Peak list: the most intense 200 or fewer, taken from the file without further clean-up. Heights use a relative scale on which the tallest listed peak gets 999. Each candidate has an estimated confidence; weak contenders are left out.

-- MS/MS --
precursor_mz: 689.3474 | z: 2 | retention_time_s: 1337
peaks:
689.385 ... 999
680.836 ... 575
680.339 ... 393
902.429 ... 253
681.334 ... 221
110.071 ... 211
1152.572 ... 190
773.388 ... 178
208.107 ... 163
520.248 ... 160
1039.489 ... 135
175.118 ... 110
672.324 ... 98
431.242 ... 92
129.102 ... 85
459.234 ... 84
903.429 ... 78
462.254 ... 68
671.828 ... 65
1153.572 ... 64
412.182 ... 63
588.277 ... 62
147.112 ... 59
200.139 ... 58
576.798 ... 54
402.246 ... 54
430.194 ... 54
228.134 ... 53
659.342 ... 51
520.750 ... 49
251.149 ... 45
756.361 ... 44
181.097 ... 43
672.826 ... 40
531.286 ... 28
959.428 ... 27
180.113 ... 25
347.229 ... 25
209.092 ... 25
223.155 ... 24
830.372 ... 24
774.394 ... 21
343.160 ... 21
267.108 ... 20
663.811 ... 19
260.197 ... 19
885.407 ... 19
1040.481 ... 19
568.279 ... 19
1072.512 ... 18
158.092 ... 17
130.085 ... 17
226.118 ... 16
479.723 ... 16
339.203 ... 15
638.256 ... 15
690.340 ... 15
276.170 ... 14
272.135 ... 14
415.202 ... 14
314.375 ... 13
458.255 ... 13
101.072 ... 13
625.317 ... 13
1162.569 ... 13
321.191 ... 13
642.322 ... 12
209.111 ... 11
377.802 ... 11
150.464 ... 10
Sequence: QPLHENQELNR (confident, 99%)
Mods: none | Chemical formula: C57H92N20O20 | Calculated monoisotopic mass: 1376.6797 Da | Share of listed intensity explained: 65% | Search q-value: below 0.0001 | From protein: Uncharacterized protein (MEDL_57681, A0A8S3UHQ3) | Protein positions: 16-26 | Residues the ladder does not order: L9-N10
Matched peaks: a1 101.072, immonium H 110.071, y1-NH3 158.092, y1 175.118, int LN-CO 200.139, b2-H2O 208.107, b2-NH3 209.092, b2-H2O isotope 209.111, int LH-CO 223.155, b2 226.118, int LN 228.134, int LH 251.149, int HE 267.108, y2-NH3 272.135, b3-H2O 321.191, b3 339.203, y3 402.246, b7-H2O++ 415.202, b4-H2O 458.255, b4-NH3 459.234, b8-H2O++ 479.723, y8++ 520.248, y8++ isotope 520.750, y4 531.286, y9-NH3++ 568.279, b5-NH3 588.277, y10++ 625.317, y5-NH3 642.322, y5 659.342, parent-H2O++ 680.339, parent-NH3++ 680.836, parent-NH3++ isotope 681.334, y6-NH3 756.361, y6 773.388, y6 isotope 774.394, b7-NH3 830.372, y7-NH3 885.407, y7 902.429, y7 isotope 903.429, b8-NH3 959.428, y8 1039.489, b9-NH3 1072.512, y9 1152.572, y9 isotope 1153.572

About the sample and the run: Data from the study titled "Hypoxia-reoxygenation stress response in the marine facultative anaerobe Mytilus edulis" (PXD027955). Sample origin: Mytilus edulis. Experimental condition: material: digestive gland mitochondria; extract: phosphoprotein enrichment; treatment: hypoxia-reoxygenation (10 min anoxia, 15 min reoxygenation). Proteolysis was carried out with trypsin. Note that the instrument was Q Exactive.